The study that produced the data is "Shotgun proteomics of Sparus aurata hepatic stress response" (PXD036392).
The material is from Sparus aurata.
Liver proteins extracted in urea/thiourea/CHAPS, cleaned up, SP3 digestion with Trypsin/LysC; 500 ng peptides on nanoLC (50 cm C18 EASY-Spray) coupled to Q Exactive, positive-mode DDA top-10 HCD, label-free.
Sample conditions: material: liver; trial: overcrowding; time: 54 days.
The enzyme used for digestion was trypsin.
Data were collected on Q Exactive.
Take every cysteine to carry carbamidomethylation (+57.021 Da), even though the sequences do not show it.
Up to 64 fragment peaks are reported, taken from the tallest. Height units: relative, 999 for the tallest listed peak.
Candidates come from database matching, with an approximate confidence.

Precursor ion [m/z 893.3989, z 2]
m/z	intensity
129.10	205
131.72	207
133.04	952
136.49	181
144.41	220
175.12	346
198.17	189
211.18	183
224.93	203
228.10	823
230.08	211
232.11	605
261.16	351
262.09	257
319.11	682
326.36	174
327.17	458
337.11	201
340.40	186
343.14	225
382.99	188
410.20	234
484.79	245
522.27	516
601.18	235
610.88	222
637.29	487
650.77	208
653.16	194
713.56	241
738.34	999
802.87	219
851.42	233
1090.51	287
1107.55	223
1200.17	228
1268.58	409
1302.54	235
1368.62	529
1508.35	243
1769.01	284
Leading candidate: SACVTCQQITDNFNK [0.99]
Mods: only the fixed ones
Chemical formula: C72H116N22O27S2
Precursor error: +0.6 ppm
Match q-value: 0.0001
From protein: Cysteine-rich with EGF-like domains 2 (CRELD2, A0A671TPY7)
Location: 35-49
Taxon: Sparus aurata
Peak identities: [(129.10, "y1-H2O"), (133.04, "C(cam) immonium"), (261.16, "y2"), (319.11, "b3"), (522.27, "y4"), (637.29, "y5"), (738.34, "y6"), (851.42, "y7"), (1090.51, "y9-NH3"), (1107.55, "y9"), (1368.62, "y11")]